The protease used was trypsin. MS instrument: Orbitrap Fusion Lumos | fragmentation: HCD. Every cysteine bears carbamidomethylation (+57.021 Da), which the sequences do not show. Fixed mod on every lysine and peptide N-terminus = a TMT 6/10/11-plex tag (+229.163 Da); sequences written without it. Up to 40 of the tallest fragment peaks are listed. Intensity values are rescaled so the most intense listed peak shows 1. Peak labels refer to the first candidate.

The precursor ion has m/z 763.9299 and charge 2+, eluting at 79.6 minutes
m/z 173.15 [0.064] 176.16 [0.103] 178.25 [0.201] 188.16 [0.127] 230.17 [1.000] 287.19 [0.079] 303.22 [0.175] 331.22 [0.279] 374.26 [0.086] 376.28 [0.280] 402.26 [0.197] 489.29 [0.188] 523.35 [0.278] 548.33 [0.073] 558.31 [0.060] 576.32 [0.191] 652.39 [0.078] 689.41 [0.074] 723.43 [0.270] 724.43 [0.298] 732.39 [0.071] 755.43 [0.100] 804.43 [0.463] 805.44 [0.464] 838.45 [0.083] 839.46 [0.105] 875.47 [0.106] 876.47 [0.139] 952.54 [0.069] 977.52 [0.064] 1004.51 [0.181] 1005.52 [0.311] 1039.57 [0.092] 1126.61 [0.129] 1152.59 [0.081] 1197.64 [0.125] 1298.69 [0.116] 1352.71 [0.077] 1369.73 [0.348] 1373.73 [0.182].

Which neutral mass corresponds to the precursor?
Taking the proton mass 1.00728 off the m/z and then multiplying by 2 gives 1525.845 Da.

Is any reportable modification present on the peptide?
Negative.

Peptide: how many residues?
The peptide has 10 residues.

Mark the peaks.
ion	m/z
intact tag	230.17
a1	303.22
b1	331.22
a2	374.26
y1	376.28
b2	402.26
b3	489.29
y2	523.35
a4	548.33
b4-18	558.31
b4	576.32
y3	652.39
b5	689.41
y4	723.43
b6	804.43
b6 13C	805.44
y5	838.45
b7	875.47
b8	1004.51

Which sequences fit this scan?
TASSLDAEFK
Estimated confidence: 99%

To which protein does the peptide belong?
Large ribosomal subunit protein uL18 (rplR, B8G1Y2), residues 55 to 64.

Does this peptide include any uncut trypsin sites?
No missed cleavages.

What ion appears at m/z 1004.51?
What appears at m/z 1004.51 is b8, namely the first 8 residues (TASSLDAE), charge 1+.

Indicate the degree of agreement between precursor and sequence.
m/z (calc) = 763.9270; error = +3.8 ppm.